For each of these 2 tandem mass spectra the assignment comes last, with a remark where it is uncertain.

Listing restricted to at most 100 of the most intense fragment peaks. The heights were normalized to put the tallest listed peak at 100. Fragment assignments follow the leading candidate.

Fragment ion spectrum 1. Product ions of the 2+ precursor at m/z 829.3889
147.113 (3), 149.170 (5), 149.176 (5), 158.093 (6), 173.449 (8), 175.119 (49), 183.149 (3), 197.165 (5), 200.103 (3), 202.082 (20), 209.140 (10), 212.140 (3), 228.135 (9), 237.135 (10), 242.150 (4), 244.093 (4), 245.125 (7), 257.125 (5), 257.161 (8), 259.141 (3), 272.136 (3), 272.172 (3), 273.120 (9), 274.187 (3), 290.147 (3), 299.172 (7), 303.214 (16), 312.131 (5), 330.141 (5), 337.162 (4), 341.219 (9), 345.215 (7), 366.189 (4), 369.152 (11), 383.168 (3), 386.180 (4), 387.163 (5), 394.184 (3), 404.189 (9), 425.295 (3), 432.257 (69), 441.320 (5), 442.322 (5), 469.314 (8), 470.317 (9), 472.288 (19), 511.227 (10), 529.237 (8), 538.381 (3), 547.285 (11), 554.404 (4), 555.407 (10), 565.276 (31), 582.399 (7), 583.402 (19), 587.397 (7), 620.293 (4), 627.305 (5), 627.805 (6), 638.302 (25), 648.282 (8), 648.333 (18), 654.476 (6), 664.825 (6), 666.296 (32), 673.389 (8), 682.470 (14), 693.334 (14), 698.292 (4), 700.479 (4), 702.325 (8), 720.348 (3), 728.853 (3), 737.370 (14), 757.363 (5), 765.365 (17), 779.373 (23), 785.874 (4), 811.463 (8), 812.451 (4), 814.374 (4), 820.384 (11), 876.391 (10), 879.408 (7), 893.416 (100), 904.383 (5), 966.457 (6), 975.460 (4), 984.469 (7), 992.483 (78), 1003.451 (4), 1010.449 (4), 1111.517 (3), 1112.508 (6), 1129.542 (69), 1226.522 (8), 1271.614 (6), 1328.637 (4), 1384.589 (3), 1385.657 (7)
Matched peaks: y1-NH3 (158.093), y1 (175.119), internal-HV-CO (209.140), internal-HV (237.135), y2-NH3 (257.161), internal-SGAG (273.120), y2 (274.187), b6-H2O (383.168), y4 (432.257), b7-H2O (511.227), b7 (529.237), y5 (547.285), y10++ (565.276), y11-H2O++ (620.293), a8 (638.302), b8-H2O (648.282), y6 (648.333), b8 (666.296), a9 (737.370), b9 (765.365), y7 (779.373), parent-H2O++ (820.384), y8-NH3 (876.391), b10 (879.408), y8 (893.416), y9-NH3 (975.460), y9 (992.483), b11 (1010.449), y10-NH3 (1112.508), y10 (1129.542), b13 (1226.522), b15 (1384.589)
Likeliest peptide: ASGAGGQHVNMTDSAVR, 0.55; or ASGGAGQHVNMTDSAVR, 0.40
Two adjacent residues could be the other way round.

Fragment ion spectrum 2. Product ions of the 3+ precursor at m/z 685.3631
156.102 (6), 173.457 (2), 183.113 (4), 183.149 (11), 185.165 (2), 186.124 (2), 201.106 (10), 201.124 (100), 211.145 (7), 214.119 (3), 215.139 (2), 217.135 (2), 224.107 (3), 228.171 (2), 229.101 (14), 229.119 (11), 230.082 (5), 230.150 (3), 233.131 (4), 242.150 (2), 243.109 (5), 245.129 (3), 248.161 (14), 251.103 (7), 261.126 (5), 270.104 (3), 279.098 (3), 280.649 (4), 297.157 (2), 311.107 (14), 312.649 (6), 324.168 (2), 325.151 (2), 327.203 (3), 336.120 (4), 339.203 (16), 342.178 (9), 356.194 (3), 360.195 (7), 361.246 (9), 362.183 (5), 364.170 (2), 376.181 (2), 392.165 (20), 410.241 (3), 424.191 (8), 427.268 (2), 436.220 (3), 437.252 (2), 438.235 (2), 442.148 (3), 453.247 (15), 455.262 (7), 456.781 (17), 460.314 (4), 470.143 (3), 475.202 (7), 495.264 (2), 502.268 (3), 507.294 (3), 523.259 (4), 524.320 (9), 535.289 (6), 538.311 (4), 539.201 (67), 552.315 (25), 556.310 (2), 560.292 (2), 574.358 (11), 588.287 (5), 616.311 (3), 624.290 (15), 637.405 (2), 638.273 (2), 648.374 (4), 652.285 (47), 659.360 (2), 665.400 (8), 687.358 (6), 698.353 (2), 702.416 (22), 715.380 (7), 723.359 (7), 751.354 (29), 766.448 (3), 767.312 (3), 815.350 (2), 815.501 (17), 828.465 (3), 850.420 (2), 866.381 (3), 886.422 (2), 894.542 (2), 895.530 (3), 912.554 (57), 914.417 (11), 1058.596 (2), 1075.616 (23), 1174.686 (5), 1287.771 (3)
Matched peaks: a2 (201.124), b2 (229.119), y2-H2O (230.150), y2 (248.161), internal-NVI (327.203), internal-PLQ (339.203), internal-QNV (342.178), internal-LQN (356.194), internal-M(+15.99)IV (360.195), y3 (361.246), internal-PMY (392.165), internal-YM(+15.99)I (424.191), internal-MYM(+15.99) (442.148), internal-PLQN (453.247), internal-LQNV (455.262), y8++ (456.781), y4 (460.314), internal-YPLQ (502.268), internal-YM(+15.99)IV (523.259), y9++ (538.311), internal-PMYM(+15.99) (539.201), internal-PLQNV (552.315), y5 (574.358), internal-PMYM(+15.99)I (652.285), internal-PLQNVI (665.400), y6 (702.416), internal-PMYM(+15.99)IV (751.354), b6 (767.312), y7 (815.501), y8-H2O (894.542), y8-NH3 (895.530), y8 (912.554), y9-NH3 (1058.596), y9 (1075.616), y10 (1174.686), y11 (1287.771)
Likeliest peptide: DIPMYM(+15.99)IVYPLQNVITK, 0.55; or DIPM(+15.99)YMIVYPLQNVITK, 0.40
Localization is not certain.
Source protein: ABC transporter, substrate-binding protein, family 5 (oppA3, D5RBV3)

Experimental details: Species sampled: Fusobacterium nucleatum subsp. nucleatum ATCC 23726. Recorded for this sample: strain: ATCC 23726; material: cells; genome: NZ_CP028109.1. Digested with trypsin. The instrument was Orbitrap Fusion, and the fragmentation method was HCD.